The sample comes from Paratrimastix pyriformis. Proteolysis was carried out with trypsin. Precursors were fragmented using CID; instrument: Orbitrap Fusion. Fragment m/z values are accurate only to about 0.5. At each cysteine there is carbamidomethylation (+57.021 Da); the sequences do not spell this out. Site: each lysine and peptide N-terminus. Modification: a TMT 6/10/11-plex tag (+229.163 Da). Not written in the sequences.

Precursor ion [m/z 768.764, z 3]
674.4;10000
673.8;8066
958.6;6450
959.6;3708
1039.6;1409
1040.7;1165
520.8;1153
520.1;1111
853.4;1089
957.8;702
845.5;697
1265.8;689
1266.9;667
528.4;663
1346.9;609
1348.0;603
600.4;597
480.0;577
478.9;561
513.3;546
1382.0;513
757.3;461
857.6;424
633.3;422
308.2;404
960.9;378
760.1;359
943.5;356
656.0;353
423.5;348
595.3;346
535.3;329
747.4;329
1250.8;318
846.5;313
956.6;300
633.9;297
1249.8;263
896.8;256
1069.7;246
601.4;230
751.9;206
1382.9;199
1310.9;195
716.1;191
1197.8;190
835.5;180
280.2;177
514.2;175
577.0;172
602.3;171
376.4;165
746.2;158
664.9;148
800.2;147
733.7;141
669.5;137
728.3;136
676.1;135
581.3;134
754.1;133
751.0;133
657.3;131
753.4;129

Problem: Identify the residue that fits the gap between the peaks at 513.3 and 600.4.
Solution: The spacing comes out at 87.1. That corresponds to serine (S), residue mass 87.0.

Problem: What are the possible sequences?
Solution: IASTNELPPIPDNISPQLR
Conf.: confident
Other candidates: none

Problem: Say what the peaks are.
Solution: y4 at 513.3 | y4 M+1 at 514.2 | y9++ at 520.1 | y5 at 600.4 | y5 M+1 at 601.4 | y12++ at 673.8 | b6 at 845.5 | b6 M+1 at 846.5 | b14++ at 853.4 | b7 at 958.6 | b7 M+1 at 959.6 | y9 at 1039.6 | y9 M+1 at 1040.7 | y11 at 1249.8 | b10 at 1265.8 | b10 M+1 at 1266.9 | y12 at 1346.9 | y12 M+1 at 1348.0

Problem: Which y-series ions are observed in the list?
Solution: y4, y5, y9, y11 and y12.

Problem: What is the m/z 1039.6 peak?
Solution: The m/z 1039.6 peak is y9, meaning the last 9 residues (PDNISPQLR), charge 1+.